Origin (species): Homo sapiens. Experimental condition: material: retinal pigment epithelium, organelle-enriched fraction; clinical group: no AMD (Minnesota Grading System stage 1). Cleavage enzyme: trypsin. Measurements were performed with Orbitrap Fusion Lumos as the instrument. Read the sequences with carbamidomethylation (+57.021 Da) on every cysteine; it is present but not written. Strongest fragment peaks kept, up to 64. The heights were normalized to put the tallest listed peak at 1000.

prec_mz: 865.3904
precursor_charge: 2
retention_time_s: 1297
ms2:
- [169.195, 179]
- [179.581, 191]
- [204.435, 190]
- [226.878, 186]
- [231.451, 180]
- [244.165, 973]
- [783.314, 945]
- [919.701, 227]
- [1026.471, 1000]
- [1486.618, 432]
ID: ETSEEKPPAEGSEDPK [tentative]
Fragment assignments: y2 (244.165); y10 (1026.471); b14 (1486.618)